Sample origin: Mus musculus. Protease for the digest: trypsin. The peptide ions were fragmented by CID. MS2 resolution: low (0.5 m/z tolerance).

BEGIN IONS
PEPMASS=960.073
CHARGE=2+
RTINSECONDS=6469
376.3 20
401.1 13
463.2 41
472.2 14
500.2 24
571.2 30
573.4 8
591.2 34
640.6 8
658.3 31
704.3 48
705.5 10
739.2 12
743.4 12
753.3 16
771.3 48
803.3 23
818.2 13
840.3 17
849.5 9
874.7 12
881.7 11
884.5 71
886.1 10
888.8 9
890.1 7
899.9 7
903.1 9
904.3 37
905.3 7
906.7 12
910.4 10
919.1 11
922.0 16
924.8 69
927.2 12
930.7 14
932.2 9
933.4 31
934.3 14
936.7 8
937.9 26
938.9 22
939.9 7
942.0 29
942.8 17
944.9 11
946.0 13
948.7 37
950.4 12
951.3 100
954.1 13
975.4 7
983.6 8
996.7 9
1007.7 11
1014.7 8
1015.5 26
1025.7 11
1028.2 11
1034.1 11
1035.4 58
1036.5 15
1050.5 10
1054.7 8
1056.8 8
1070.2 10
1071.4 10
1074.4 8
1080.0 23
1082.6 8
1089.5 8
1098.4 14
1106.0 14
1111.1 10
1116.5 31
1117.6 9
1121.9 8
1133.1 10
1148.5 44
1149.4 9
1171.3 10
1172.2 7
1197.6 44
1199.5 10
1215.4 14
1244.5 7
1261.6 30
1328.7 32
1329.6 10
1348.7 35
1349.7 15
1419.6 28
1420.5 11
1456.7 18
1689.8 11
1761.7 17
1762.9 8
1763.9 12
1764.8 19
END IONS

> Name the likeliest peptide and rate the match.
(tmt)-GNVASLIMTVLQSK(tmt)
Confidence in the match: confident
Alternative assignments: none found

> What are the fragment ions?
463.2 y2+ +SK(tmt), 591.2 y3+ +Q, 704.3 y4+ +L, 803.3 y5+ +V, 904.3 y6+ +T, 1035.4 y7+ +M, 1148.5 y8+ +I, 1261.6 y9+ +L, 1348.7 y10+ +S, 1419.6 y11+ +A, 401.1 b2+ +(tmt)-GN, 500.2 b3+ +V, 571.2 b4+ +A, 658.3 b5+ +S, 771.3 b6+ +L, 884.5 b7+ +I, 1015.5 b8+ +M, 1116.5 b9+ +T, 1215.4 b10+ +V, 1328.7 b11+ +L, 1456.7 b12+ +Q, 1244.5 y9-NH3+, 753.3 b6-H2O+, 1197.6 b10-H2O+, 472.2 a3+, 951.3 prec-H2O++, 905.3 y6+ isotope, 1036.5 y7+ isotope, 1117.6 b9+ isotope, 1149.4 y8+ isotope, 1329.6 b11+ isotope, 1349.7 y10+ isotope, 1420.5 y11+ isotope

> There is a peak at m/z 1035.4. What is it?
m/z 1035.4 = y7+; the last 7 residues (MTVLQSK), charge 1+.

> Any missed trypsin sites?
Missed sites: 0.

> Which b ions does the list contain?
b2, b3, b4, b5, b6, b7, b8, b9, b10, b11 and b12.